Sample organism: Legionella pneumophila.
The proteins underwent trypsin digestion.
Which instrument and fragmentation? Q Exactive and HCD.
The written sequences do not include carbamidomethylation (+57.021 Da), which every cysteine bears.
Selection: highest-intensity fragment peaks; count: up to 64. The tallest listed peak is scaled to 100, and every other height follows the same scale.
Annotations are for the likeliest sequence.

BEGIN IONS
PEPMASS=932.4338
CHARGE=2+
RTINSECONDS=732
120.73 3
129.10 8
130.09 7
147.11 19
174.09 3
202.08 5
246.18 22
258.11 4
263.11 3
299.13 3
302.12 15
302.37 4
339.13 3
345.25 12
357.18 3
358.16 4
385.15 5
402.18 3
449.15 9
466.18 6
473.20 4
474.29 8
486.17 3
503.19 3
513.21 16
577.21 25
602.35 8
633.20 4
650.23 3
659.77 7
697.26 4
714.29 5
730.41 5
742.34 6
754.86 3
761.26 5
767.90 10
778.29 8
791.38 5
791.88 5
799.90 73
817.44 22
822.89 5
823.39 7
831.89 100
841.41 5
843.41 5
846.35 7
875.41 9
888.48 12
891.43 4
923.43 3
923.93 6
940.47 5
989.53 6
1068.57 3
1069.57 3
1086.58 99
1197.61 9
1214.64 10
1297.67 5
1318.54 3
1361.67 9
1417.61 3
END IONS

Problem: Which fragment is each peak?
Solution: 147.11 y1 +K; 246.18 y2 +V; 345.25 y3 +V; 474.29 y4 +E; 602.35 y5 +Q; 730.41 y6 +Q; 817.44 y7 +S; 888.48 y8 +A; 989.53 y9 +T; 1086.58 y10 +P; 1214.64 y11 +Q; 1361.67 y12 +M[+15.9949]; 754.86 y13++ +M[+15.9949]; 831.89 y15++ +PG; 875.41 y16++ +S; 202.08 b2 +NS; 299.13 b3 +P; 503.19 b5 +GM[+15.9949]; 650.23 b6 +M[+15.9949]; 778.29 b7 +Q; 129.10 y1-H2O; 130.09 y1-NH3; 1068.57 y10-H2O; 1197.61 y11-NH3; 1297.67 y12-CH4SO; 799.90 y15-CH4SO++; 822.89 y15-H2O++; 823.39 y15-NH3++; 843.41 y16-CH4SO++; 339.13 b4-NH3; 486.17 b5-NH3; 633.20 b6-NH3; 714.29 b7-CH4SO; 761.26 b7-NH3; 174.09 a2; 923.43 p-H2O++; 923.93 p-NH3++; 258.11 QE internal; 302.12 PGM[+15.9949] internal; 357.18 QEV internal; 449.15 PGM[+15.9949]M[+15.9949] internal; 473.20 SQQE internal; 577.21 PGM[+15.9949]M[+15.9949]Q internal

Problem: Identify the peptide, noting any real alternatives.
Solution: {"NSPGM[+15.9949]M[+15.9949]QPTASQQEVVK": 0.99}